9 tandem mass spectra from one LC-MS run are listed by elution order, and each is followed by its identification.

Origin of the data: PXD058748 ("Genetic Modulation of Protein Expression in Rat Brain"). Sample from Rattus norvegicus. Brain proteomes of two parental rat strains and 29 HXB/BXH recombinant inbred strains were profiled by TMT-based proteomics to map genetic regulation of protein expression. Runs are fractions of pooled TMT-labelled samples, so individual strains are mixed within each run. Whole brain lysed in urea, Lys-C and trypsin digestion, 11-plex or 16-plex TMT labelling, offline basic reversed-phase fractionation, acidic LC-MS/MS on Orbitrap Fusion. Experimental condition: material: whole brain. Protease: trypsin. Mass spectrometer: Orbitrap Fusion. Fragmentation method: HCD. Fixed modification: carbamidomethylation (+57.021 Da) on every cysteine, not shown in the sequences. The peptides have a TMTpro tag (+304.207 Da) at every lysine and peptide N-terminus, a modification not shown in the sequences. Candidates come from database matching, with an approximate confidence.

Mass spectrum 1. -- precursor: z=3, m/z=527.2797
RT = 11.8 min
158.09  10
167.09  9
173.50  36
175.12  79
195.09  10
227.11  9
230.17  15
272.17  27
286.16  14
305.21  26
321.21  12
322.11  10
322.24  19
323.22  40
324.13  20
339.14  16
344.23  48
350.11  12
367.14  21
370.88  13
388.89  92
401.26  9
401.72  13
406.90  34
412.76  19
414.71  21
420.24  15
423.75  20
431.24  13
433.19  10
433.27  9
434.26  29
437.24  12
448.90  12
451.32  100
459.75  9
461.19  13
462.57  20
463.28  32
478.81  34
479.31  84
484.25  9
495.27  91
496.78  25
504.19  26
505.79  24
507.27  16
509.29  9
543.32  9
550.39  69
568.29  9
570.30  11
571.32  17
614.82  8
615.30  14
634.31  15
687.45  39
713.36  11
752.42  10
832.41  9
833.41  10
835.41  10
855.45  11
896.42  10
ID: EHQEALHQQR
Reliability: 90%
Precursor mass error: -0.9 ppm; Intensity explained: 16%
Fragment annotation:
175.12: y1
431.24: y3
568.29: y4
752.42: y6
434.26: b1
571.32: b2
286.16: b2^2+
414.71: b4^2+
158.09: y1-NH3
543.32: a2
305.21: intact tag

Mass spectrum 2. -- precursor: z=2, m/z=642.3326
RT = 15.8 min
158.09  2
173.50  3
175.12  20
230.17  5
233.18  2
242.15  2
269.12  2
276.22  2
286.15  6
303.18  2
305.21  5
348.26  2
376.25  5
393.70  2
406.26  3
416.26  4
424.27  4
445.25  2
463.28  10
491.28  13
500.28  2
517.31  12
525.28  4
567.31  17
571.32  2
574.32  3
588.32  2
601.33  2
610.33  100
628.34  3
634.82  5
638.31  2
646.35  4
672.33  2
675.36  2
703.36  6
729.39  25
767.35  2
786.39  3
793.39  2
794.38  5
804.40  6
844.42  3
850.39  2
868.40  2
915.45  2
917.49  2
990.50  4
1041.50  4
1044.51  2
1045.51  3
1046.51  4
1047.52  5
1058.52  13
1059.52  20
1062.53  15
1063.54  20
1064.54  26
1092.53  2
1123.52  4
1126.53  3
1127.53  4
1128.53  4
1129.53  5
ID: ADM(ox)ETLQR
Reliability: 99%
Precursor mass error: -0.4 ppm; Intensity explained: 54%
Fragment annotation:
175.12: y1
303.18: y2
416.26: y3
517.31: y4
646.35: y5
793.39: y6
376.25: b1
491.28: b2
638.31: b3
767.35: b4
868.40: b5
158.09: y1-NH3
286.15: y2-NH3
500.28: y4-NH3
628.34: y5-H2O
729.39: y6-CH4SO
844.42: y7-CH4SO
574.32: b3-CH4SO
703.36: b4-CH4SO
804.40: b5-CH4SO
850.39: b5-H2O
917.49: b6-CH4SO
348.26: a1
463.28: a2
610.33: parent-CH4SO^2+
305.21: intact tag

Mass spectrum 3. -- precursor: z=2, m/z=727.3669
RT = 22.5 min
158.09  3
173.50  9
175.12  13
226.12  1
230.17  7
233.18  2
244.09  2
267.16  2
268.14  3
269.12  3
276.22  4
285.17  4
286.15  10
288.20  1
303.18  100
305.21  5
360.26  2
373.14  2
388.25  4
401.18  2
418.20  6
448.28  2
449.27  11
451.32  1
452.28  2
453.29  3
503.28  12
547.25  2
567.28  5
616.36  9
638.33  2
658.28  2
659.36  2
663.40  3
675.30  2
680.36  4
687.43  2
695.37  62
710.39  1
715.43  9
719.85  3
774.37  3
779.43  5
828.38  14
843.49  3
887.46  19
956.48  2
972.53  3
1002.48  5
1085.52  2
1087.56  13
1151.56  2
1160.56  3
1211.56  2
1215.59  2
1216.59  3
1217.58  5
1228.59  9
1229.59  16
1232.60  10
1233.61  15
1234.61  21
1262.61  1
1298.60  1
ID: M(ox)DLVQEDQR
Reliability: 99%
Precursor mass error: -0.7 ppm; Intensity explained: 63%
Fragment annotation:
175.12: y1
303.18: y2
418.20: y3
547.25: y4
675.30: y5
774.37: y6
887.46: y7
1002.48: y8
567.28: b2
680.36: b3
779.43: b4
1151.56: b7
158.09: y1-NH3
285.17: y2-H2O
286.15: y2-NH3
401.18: y3-NH3
658.28: y5-NH3
503.28: b2-CH4SO
616.36: b3-CH4SO
715.43: b4-CH4SO
843.49: b5-CH4SO
972.53: b6-CH4SO
1087.56: b7-CH4SO
695.37: parent-CH4SO^2+
373.14: int(QED)
305.21: intact tag

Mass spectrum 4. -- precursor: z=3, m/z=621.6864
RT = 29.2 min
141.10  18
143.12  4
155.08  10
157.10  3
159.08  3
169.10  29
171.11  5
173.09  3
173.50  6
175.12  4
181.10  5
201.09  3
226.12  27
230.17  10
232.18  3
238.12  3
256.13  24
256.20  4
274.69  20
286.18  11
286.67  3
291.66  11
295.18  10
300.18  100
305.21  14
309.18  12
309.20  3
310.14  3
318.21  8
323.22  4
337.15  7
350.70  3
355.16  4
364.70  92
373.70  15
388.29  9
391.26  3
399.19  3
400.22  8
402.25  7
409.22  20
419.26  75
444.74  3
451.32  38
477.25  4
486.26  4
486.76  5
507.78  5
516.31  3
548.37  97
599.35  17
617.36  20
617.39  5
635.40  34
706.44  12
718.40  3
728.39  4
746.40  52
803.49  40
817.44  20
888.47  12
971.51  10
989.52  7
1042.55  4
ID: NPTEAATAPASPK
Reliability: 99%
Precursor mass error: -1.1 ppm; Intensity explained: 60%
Fragment annotation:
451.32: y1
548.37: y2
274.69: y2^2+
635.40: y3
318.21: y3^2+
706.44: y4
803.49: y5
402.25: y5^2+
419.26: b1
516.31: b2
617.36: b3
746.40: b4
817.44: b5
888.47: b6
989.52: b7
617.39: y3-H2O
309.20: y3-H2O^2+
599.35: b3-H2O
728.39: b4-H2O
971.51: b7-H2O
1042.55: b8-H2O
391.26: a1
718.40: a4
141.10: int(AP-CO)
155.08: int(AT-H2O)
159.08: int(AS)
169.10: int(AP)
173.09: int(AT)
201.09: int(EA)
238.12: int(PAS-H2O)
256.13: int(PAS)
399.19: int(PTEA)
305.21: intact tag

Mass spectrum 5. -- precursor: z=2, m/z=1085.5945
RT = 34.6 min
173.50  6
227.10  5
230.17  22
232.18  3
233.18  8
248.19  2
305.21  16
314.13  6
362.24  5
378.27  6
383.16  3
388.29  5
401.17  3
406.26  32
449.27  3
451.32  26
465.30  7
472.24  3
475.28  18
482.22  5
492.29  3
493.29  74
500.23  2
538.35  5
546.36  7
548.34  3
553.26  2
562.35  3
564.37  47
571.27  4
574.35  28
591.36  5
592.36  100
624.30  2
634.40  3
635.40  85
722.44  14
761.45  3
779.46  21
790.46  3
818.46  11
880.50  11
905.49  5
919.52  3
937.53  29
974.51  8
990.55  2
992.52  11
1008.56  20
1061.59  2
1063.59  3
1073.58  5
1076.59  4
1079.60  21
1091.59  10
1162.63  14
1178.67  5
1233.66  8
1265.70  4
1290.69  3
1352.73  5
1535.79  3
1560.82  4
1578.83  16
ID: TSVPESSVAAGTGSPSK
Reliability: 99%
Precursor mass error: -1.4 ppm; Intensity explained: 89%
Fragment annotation:
451.32: y1
538.35: y2
635.40: y3
722.44: y4
779.46: y5
880.50: y6
937.53: y7
1008.56: y8
1079.60: y9
1178.67: y10
1265.70: y11
1352.73: y12
1578.83: y14
406.26: b1
493.29: b2
592.36: b3
818.46: b5
905.49: b6
992.52: b7
1091.59: b8
1162.63: b9
1233.66: b10
1290.69: b11
1535.79: b14
761.45: y5-H2O
919.52: y7-H2O
990.55: y8-H2O
1061.59: y9-H2O
1560.82: y14-H2O
475.28: b2-H2O
574.35: b3-H2O
974.51: b7-H2O
1073.58: b8-H2O
378.27: a1
465.30: a2
564.37: a3
790.46: a5
1063.59: a8
1076.59: parent-H2O^2+
227.10: int(PE)
314.13: int(PES)
401.17: int(PESS)
500.23: int(PESSV)
571.27: int(PESSVA)
305.21: intact tag

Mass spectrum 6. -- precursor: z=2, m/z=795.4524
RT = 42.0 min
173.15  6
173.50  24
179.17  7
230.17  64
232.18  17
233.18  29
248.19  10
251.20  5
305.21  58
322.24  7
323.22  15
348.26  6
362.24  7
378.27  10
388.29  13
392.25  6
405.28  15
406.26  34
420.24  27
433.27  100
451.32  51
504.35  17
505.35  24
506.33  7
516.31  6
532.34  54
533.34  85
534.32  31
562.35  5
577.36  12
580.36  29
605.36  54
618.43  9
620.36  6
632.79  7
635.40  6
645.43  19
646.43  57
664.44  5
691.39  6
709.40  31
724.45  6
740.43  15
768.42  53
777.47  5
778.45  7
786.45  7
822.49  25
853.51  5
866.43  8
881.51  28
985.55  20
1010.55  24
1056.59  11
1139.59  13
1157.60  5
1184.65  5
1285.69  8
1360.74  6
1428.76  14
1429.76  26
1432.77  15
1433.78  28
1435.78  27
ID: TQAYLEEK
Reliability: 99%
Precursor mass error: -3.5 ppm; Intensity explained: 40%
Fragment annotation:
451.32: y1
580.36: y2
709.40: y3
822.49: y4
985.55: y5
1056.59: y6
1184.65: y7
406.26: b1
534.32: b2
605.36: b3
768.42: b4
881.51: b5
1010.55: b6
1139.59: b7
562.35: y2-H2O
691.39: y3-H2O
516.31: b2-H2O
378.27: a1
506.33: a2
577.36: a3
740.43: a4
853.51: a5
786.45: parent-H2O^2+
305.21: intact tag

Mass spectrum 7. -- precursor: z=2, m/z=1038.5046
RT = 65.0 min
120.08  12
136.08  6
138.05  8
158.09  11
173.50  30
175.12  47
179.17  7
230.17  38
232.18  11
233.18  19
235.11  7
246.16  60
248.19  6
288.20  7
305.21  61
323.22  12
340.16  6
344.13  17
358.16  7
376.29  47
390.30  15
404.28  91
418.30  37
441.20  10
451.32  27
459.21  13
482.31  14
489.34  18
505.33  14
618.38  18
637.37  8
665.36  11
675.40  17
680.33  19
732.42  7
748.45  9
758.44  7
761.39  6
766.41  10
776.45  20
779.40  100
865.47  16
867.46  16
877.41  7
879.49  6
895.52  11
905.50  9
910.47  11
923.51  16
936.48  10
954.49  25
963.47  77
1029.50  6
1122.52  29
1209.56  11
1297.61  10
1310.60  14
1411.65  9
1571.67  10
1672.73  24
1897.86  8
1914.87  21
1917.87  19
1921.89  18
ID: VTCTTSPMDVSFAEAR
Reliability: 99%
Precursor mass error: -2.0 ppm; Intensity explained: 54%
Fragment annotation:
175.12: y1
246.16: y2
680.33: y6
779.40: y7
1122.52: y10
1209.56: y11
1310.60: y12
1411.65: y13
1571.67: y14
1672.73: y15
404.28: b1
505.33: b2
665.36: b3
766.41: b4
867.46: b5
954.49: b6
1297.61: b9
158.09: y1-NH3
761.39: y7-H2O
877.41: y8-NH3
936.48: b6-H2O
376.29: a1
637.37: a3
1029.50: parent-H2O^2+
235.11: int(SF)
344.13: int(PMD)
120.08: immonium F
305.21: intact tag

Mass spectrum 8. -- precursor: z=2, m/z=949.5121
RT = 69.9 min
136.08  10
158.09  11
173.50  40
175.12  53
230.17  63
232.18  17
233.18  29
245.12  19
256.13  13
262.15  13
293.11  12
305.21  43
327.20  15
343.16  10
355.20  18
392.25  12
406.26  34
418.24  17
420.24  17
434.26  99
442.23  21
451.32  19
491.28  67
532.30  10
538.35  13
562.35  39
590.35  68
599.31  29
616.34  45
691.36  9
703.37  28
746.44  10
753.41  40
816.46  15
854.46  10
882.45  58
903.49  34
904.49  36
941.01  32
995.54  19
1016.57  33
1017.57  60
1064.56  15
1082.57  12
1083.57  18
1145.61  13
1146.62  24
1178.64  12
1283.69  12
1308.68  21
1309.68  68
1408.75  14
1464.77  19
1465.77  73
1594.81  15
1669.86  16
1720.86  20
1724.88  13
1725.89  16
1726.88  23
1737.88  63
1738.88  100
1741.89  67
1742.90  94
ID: EGVYEISLSPTGVSR
Reliability: 99%
Precursor mass error: -1.1 ppm; Intensity explained: 51%
Fragment annotation:
175.12: y1
262.15: y2
418.24: y4
616.34: y6
703.37: y7
816.46: y8
903.49: y9
1016.57: y10
1145.61: y11
1308.68: y12
1464.77: y14
434.26: b1
491.28: b2
590.35: b3
753.41: b4
882.45: b5
995.54: b6
1082.57: b7
158.09: y1-NH3
245.12: y2-NH3
599.31: y6-NH3
1064.56: b7-H2O
406.26: a1
562.35: a3
854.46: a5
941.01: parent-NH3^2+
256.13: int(PTG)
293.11: int(YE)
343.16: int(SPTG)
355.20: int(PTGV)
442.23: int(PTGVS)
136.08: immonium Y
305.21: intact tag
904.49: y9 iso1

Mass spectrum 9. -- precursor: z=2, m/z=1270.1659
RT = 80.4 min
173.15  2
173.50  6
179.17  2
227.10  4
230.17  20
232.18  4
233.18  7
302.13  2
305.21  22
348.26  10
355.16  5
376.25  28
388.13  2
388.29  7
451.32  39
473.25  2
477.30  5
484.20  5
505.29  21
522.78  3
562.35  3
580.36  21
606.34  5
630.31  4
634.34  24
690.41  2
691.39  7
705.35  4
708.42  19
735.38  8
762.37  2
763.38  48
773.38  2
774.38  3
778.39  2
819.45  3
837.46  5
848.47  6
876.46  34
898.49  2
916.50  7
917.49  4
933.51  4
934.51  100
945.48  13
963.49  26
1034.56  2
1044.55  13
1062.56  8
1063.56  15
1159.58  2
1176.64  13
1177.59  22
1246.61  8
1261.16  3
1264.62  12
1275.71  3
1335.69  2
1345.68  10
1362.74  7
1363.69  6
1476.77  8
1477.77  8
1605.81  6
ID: AEEELSVDSVLEPEQEK
Reliability: 99%
Precursor mass error: -1.0 ppm; Intensity explained: 89%
Fragment annotation:
451.32: y1
580.36: y2
708.42: y3
837.46: y4
934.51: y5
1063.56: y6
1176.64: y7
1275.71: y8
1362.74: y9
1477.77: y10
376.25: b1
505.29: b2
634.34: b3
763.38: b4
876.46: b5
963.49: b6
1062.56: b7
1177.59: b8
1264.62: b9
1363.69: b10
1476.77: b11
1605.81: b12
562.35: y2-H2O
690.41: y3-H2O
691.39: y3-NH3
819.45: y4-H2O
916.50: y5-H2O
917.49: y5-NH3
945.48: b6-H2O
1044.55: b7-H2O
1159.58: b8-H2O
1246.61: b9-H2O
1345.68: b10-H2O
348.26: a1
477.30: a2
606.34: a3
735.38: a4
848.47: a5
1034.56: a7
1335.69: a10
1261.16: parent-H2O^2+
227.10: int(EP)
302.13: int(SVD)
355.16: int(PEQ)
388.13: int(EEE)
484.20: int(EPEQ)
305.21: intact tag